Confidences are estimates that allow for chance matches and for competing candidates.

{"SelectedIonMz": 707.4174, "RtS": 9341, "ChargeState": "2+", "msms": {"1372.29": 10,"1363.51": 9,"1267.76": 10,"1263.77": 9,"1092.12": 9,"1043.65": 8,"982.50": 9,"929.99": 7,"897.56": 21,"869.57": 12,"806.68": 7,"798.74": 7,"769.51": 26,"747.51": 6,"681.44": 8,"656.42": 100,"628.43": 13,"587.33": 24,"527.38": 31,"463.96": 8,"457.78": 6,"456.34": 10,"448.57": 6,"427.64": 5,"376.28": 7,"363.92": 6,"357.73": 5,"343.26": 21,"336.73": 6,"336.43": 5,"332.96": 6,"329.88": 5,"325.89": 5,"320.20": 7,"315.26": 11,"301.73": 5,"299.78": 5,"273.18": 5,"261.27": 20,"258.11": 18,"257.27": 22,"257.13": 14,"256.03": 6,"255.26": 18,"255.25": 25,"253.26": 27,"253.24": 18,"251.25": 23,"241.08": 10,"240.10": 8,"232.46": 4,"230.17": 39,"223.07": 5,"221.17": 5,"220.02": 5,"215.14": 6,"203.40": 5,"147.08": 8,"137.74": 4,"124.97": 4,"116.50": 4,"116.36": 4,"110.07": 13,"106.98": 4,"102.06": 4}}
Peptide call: [TMT6plex]-LIAEIQLEQQ 90%
Mods: a TMT 6/10/11-plex tag on the N-terminus | Theoretical neutral mass: 1412.8078 Da | Mass error: +8.8 ppm | Backbone bonds with an ion: 7 of 9 | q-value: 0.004 | Protein's organism: Mytilus galloprovincialis | Neutral mass: 1412.820 Da | Residues whose order the peaks leave open: L7-Q9
Peaks accounted for: immonium E at 102.06, y1 at 147.08, whole tag at 230.17, y2-H2O at 257.13, y2-NH3 at 258.11, a1 at 315.26, b1 at 343.26, b2 at 456.34, b3 at 527.38, a4 at 628.43, b4 at 656.42, b5 at 769.51, a6 at 869.57, b6 at 897.56, b9 at 1267.76

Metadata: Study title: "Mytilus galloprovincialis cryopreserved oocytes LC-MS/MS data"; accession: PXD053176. Sample organism: Mytilus galloprovincialis. The sample: material: oocytes; multiplexed conditions: seawater control, DMSO 1.5 M, ethylene glycol 1.5 M, each cryoprotectant with flash freezing or monitored slow freezing; fraction: 3. Enzymatic digestion was performed using trypsin. Tandem mass spectra were obtained on LTQ Orbitrap Elite.